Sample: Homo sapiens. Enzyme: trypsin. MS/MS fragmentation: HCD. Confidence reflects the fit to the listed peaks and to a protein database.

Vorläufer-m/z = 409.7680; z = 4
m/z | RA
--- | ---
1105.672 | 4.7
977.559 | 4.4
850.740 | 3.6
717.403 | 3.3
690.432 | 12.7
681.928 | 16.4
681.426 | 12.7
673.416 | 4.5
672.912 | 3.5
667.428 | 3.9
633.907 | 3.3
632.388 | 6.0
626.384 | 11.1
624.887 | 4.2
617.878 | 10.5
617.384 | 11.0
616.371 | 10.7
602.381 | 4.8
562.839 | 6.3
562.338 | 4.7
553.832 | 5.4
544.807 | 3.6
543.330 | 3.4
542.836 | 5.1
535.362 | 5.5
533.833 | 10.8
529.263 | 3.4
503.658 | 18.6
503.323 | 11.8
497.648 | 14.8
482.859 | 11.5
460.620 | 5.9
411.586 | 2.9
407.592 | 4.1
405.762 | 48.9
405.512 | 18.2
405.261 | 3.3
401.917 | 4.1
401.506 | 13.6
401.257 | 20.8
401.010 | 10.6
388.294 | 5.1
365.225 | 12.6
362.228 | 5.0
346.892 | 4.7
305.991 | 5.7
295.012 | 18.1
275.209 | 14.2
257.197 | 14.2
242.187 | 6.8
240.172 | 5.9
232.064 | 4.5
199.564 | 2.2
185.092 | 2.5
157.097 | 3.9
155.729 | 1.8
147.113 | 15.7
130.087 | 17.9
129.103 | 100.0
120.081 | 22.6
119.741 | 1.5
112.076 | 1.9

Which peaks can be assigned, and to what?
129.10  b2^2
120.08  immonium F
503.66  y12^3 isotope
405.51  precursor-NH3^4
130.09  y1-NH3
681.93  b11^2 isotope
147.11  y1
275.21  y2
257.20  b2
690.43  y11^2
681.43  b11^2
503.32  y12^3
626.38  y10^2
617.38  y10-H2O^2
616.37  b10-NH3^2
617.88  y10-NH3^2
242.19  int LK
562.84  y9^2 isotope
460.62  y11^3
240.17  b2-NH3
535.36  y4
542.84  b9-NH3^2
388.29  y3
562.34  y9^2
673.42  b11-NH3^2 isotope
624.89  b10^2
157.10  int PS-CO
672.91  b11-NH3^2
405.26  precursor-H2O^4
185.09  int PS

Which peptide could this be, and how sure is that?
KKKKFRTPSFLKK
Conf.: confident

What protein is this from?
Beta-adducin (ADD2, P35612), residues 705 to 717; it is shared, with other genes numbering 2.

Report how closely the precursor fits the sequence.
The calculated m/z is 409.7660, so the error is +4.9 ppm.